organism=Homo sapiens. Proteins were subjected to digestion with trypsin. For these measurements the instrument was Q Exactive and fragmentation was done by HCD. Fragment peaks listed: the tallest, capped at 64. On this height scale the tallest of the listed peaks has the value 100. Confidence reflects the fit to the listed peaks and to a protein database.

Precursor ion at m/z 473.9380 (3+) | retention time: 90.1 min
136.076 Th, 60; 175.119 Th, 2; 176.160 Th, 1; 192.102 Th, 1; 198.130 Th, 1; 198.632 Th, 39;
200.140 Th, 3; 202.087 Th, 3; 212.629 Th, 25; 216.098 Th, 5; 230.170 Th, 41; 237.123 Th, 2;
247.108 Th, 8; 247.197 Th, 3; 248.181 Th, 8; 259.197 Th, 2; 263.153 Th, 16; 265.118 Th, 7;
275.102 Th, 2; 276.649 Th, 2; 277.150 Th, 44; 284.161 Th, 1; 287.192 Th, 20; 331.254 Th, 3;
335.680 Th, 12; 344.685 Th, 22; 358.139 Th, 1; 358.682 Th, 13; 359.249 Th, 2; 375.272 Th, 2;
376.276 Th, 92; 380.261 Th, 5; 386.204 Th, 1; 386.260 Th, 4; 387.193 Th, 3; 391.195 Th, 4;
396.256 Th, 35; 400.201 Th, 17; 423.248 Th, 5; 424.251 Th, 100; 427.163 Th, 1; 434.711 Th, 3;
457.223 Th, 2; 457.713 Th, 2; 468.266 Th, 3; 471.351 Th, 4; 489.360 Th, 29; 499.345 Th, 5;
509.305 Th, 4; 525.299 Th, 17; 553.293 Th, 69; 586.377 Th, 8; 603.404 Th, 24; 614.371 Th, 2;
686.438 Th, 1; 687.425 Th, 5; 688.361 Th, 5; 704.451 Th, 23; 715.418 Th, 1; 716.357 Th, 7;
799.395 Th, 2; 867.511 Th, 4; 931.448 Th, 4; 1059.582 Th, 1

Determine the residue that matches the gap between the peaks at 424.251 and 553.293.
The residue matching the gap of 129.042 is glutamate (E), residue mass 129.043.

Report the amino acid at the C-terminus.
Lysine, i.e. K.

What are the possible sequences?
- [+229.1629]-GHEYTNIK[+229.1629] | 0.99

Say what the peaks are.
136.076 imm Y; 212.629 b2++; 216.098 int(TN); 230.170 intact tag; 237.123 int(YT-CO); 247.108 int(YT-H2O); 259.197 a1+; 265.118 int(YT); 277.150 b3++; 287.192 b1+; 358.682 b4++; 359.249 y1-NH3+; 376.276 y1+; 396.256 a2+; 400.201 b5-H2O++; 424.251 b2+; 457.223 b6-H2O++; 457.713 b6-NH3++; 468.266 parent-NH3+++; 471.351 y2-H2O+; 489.360 y2+; 525.299 a3+; 553.293 b3+; 586.377 y3-NH3+; 603.404 y3+; 686.438 y4-H2O+; 687.425 y4-NH3+; 688.361 a4+; 704.451 y4+; 716.357 b4+; 799.395 b5-H2O+; 867.511 y5+; 931.448 b6+

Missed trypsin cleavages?
No missed sites.